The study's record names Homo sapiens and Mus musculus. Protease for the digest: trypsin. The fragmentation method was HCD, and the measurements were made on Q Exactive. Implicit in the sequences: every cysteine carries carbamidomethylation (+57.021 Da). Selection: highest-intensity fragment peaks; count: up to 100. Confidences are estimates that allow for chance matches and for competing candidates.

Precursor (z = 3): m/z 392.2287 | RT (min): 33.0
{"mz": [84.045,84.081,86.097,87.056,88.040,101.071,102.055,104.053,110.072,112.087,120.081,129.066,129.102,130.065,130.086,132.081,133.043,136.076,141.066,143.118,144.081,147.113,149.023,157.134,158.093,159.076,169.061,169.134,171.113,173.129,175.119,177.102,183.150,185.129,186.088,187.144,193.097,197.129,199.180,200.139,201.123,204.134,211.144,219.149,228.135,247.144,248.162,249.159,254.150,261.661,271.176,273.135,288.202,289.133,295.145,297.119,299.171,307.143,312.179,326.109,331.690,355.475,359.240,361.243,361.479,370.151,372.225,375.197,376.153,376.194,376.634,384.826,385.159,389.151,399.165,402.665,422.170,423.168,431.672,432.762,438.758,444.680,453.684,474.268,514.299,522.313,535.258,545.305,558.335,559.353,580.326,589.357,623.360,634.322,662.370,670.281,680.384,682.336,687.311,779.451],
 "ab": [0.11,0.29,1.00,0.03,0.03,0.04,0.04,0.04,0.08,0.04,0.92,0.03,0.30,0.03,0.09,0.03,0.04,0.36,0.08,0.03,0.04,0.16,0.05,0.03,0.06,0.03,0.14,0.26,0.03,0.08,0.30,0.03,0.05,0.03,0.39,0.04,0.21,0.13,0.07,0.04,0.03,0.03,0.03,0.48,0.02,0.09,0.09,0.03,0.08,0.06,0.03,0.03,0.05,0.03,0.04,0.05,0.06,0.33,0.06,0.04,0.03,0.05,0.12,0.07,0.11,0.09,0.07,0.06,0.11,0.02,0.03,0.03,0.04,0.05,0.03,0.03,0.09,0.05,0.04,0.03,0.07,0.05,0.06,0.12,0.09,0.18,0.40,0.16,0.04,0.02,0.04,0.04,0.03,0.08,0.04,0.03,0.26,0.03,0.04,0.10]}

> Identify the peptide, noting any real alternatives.
ANLPVGTPIHR - almost certain, 99%

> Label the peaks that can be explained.
86.097 -> imm L/I, 87.056 -> imm N, 110.072 -> imm H, 112.087 -> imm R-NH3, 158.093 -> a2, 169.061 -> b2-NH3, 175.119 -> y1, 186.088 -> b2, 254.150 -> PVG internal, 261.661 -> y4^2, 271.176 -> a3, 299.171 -> b3, 312.179 -> y2, 331.690 -> y6-H2O^2, 438.758 -> y8^2, 522.313 -> y4, 623.360 -> y5, 662.370 -> y6-H2O, 680.384 -> y6, 779.451 -> y7

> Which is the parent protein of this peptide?
Vesicular acetylcholine transporter (SLC18A3, Q16572, Homo sapiens), residues 274 to 284; number of other genes with the same peptide: 1.

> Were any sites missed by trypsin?
Count: 0.

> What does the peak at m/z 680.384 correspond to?
For m/z 680.384, the assignment is y6: the last 6 residues (GTPIHR), charge 1+.

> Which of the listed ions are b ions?
b2 and b3.